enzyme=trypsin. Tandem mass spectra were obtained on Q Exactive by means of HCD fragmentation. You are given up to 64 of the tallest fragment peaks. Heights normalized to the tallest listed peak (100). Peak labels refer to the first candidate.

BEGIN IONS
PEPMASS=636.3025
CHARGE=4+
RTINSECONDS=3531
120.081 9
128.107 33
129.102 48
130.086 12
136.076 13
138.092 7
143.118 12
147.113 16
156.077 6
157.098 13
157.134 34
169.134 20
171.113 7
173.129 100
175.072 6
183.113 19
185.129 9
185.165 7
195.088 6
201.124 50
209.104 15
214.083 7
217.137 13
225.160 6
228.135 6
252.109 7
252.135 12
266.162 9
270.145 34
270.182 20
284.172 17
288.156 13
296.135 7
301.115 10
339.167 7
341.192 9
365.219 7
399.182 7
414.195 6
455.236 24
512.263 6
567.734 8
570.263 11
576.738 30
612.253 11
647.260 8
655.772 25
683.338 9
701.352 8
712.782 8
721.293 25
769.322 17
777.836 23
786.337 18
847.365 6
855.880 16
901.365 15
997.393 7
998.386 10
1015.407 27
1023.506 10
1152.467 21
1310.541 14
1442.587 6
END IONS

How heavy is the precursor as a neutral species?
Computed: 2541.181 Da. Method: (m/z − 1.00728) × 4.

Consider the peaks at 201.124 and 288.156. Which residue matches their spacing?
Measured gap 87.032 versus residue mass 87.032: a match to serine (S).

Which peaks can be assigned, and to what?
{"y1 +K": 147.113, "y2 +H": 284.172, "y3 +G": 341.192, "y4 +N": 455.236, "y5 +D": 570.263, "y7 +SE": 786.337, "y8 +D": 901.365, "y9 +N": 1015.407, "y10 +H": 1152.467, "y10^2": 576.738, "y11^2 +A": 612.253, "y12 +S": 1310.541, "y12^2": 655.772, "y13^2 +M": 721.293, "y14^2 +L": 777.836, "y16^2 +GV": 855.880, "b2 +VT": 201.124, "b3 +S": 288.156, "y1-H2O": 129.102, "y1-NH3": 130.086, "y2-H2O": 266.162, "y9-H2O": 997.393, "y9-NH3": 998.386, "y10-H2O^2": 567.734, "y12-NH3^2": 647.260, "y13-NH3^2": 712.782, "y16-NH3^2": 847.365, "b2-H2O": 183.113, "b3-H2O": 270.145, "b8-H2O": 701.352, "a2": 173.129, "internal-GI-CO": 143.118, "internal-GV": 157.098, "internal-GI": 171.113, "internal-SS": 175.072, "internal-GH": 195.088, "internal-AH": 209.104, "internal-GIG": 228.135, "internal-HN": 252.109, "internal-IGV": 270.182, "internal-SAH": 296.135}

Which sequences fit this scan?
VTSLSSSGIGVLMSAHNDSEDNGHK
Match probability: 99%

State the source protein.
Anti-sigma factor antagonist (TDE_0632, Q73Q12), residues 51 to 75.

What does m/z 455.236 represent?
Peak at m/z 455.236, assigned y4: the last 4 residues (NGHK), charge 1+.

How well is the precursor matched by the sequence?
By calculation the m/z is 636.3014, which means an error of +1.7 ppm.

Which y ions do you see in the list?
y1, y2, y3, y4, y5, y7, y8, y9, y10, y11, y12, y13, y14 and y16.